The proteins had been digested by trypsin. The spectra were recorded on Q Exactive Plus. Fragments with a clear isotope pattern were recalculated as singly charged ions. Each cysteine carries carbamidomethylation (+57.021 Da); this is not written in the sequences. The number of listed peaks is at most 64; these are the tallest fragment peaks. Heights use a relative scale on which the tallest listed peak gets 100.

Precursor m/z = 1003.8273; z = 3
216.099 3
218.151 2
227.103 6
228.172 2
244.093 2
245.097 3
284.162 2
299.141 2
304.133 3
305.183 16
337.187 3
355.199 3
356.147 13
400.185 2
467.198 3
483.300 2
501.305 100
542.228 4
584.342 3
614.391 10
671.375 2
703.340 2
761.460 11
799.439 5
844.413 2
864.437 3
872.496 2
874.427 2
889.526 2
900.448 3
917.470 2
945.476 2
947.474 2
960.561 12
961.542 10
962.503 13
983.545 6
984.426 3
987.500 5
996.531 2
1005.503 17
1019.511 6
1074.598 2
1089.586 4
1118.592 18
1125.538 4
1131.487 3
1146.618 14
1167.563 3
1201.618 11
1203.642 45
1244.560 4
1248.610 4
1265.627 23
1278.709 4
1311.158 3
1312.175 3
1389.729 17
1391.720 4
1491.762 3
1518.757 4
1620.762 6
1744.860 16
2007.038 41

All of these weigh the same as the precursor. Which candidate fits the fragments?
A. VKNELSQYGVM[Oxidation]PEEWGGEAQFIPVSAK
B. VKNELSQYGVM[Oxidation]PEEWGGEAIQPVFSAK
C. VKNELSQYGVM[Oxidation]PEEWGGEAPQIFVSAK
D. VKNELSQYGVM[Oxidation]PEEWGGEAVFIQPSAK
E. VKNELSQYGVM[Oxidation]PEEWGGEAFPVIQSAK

Final answer: A, VKNELSQYGVM[Oxidation]PEEWGGEAQFIPVSAK. b and y ions matched: 22 for A, 19 for B, 19 for C, 19 for D and 19 for E.

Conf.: 0.99
Peak identities: 216.099: SQ internal, 218.151: y2, 227.103: PE internal, 228.172: b2, 244.093: NE internal, 245.097: M[Oxidation]P internal, 284.162: b5-NH3^2, 304.133: GVM[Oxidation] internal, 305.183: y3, 355.199: PVSA internal, 356.147: PEE internal, 467.198: YGVM[Oxidation] internal, 483.300: y5-H2O, 501.305: y5, 542.228: PEEW internal, 584.342: b5, 614.391: y6, 671.375: b6, 761.460: y7, 799.439: b7, 872.496: y8-NH3, 889.526: y8, 945.476: b8-NH3, 960.561: y9, 962.503: b8, 1019.511: b9, 1089.586: y10, 1118.592: b10, 1146.618: y11, 1203.642: y12, 1248.610: b11-NH3, 1265.627: b11, 1389.729: y13, 1518.757: y14, 1620.762: b14, 1744.860: y16